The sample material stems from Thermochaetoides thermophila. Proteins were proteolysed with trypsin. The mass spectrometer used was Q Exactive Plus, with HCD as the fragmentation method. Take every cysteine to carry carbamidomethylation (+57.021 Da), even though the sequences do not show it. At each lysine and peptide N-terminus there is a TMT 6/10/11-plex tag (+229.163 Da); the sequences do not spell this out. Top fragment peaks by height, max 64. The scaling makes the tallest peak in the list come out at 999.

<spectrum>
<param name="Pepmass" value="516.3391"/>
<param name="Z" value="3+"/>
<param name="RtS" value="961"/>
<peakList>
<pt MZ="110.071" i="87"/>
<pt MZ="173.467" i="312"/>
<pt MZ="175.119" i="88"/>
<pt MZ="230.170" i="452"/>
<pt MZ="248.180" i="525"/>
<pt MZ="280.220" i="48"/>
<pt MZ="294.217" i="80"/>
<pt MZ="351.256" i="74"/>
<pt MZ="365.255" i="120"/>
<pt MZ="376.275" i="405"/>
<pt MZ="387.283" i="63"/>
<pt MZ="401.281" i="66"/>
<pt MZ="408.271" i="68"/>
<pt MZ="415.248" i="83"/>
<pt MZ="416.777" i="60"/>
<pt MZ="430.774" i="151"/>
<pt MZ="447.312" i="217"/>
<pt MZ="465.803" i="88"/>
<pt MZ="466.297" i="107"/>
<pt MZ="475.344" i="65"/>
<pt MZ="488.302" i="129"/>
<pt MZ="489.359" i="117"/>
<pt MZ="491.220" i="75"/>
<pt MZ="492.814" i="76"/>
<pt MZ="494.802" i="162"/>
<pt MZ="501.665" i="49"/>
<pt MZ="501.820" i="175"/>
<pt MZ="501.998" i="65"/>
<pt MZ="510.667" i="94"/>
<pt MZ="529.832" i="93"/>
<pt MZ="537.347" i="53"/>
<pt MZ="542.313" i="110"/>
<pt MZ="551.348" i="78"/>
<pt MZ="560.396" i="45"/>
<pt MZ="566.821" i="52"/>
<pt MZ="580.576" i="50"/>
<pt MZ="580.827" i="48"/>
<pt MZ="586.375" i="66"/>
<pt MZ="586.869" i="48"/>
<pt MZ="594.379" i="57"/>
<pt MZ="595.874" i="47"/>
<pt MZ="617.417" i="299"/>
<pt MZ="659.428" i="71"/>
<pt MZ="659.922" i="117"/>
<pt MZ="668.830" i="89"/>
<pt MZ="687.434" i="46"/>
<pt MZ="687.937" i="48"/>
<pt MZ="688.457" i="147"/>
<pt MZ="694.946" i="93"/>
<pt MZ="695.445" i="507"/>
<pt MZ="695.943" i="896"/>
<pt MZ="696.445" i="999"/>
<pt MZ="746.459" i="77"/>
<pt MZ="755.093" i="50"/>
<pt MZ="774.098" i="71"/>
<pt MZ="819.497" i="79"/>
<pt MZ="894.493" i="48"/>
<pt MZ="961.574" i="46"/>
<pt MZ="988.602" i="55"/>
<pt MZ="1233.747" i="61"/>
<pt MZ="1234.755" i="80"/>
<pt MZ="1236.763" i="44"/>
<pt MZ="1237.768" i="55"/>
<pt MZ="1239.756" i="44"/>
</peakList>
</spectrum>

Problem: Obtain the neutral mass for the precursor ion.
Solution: 1545.995 Da, i.e. (m/z − 1.00728) × 3.

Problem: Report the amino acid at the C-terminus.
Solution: K (lysine).

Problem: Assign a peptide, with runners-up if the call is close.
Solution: KTLEQIK (98%)

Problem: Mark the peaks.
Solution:
  376.275 y1
  489.359 y2
  617.417 y3
  746.459 y4
  294.217 b1^2
  401.281 b3^2
  465.803 b4^2
  529.832 b5^2
  586.375 b6^2
  510.667 parent-17^3
  230.170 whole tag